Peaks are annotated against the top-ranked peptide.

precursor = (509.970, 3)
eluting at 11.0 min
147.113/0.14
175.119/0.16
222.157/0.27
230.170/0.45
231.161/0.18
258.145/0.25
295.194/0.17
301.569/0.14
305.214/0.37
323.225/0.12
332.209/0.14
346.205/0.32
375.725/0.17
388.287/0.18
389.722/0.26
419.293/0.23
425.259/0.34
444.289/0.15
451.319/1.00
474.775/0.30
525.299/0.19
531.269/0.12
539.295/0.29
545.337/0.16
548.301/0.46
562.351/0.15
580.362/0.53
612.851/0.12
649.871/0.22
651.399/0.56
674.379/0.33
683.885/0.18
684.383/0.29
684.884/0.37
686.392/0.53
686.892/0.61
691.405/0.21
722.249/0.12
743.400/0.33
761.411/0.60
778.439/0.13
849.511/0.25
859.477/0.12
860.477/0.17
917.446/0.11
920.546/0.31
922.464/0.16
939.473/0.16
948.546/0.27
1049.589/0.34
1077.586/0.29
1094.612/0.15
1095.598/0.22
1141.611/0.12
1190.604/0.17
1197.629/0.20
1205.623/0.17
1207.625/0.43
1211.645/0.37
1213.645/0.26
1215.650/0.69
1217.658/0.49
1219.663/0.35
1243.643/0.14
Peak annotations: 451.319 -> y(1), 580.362 -> y(2), 651.399 -> y(3), 231.161 -> b(1)^2, 691.405 -> b(3), 346.205 -> b(3)^2, 778.439 -> b(4), 389.722 -> b(4)^2, 948.546 -> b(6), 474.775 -> b(6)^2, 1077.586 -> b(7), 539.295 -> b(7)^2, 562.351 -> y(2)-H2O, 525.299 -> y(7)-H2O^2, 545.337 -> b(2)-NH3, 674.379 -> b(3)-NH3, 761.411 -> b(4)-NH3, 860.477 -> b(5)-NH3, 920.546 -> a(6), 1049.589 -> a(7), 258.145 -> internal SVA, 305.214 -> whole tag
Peptide candidates:
  [+304.2071]-RTESVAEK[+304.2071] - 0.99
Residues whose order the peaks leave open: T2-E3

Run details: organism=Rattus norvegicus. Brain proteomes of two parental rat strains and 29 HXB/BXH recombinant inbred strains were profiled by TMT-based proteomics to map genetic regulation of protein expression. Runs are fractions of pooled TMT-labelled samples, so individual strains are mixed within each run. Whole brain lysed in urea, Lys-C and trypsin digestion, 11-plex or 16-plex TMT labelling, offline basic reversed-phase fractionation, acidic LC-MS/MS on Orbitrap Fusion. Experimental condition: material: whole brain. The peptides come from proteins digested with trypsin. Instrument: Orbitrap Fusion (fragmentation by HCD).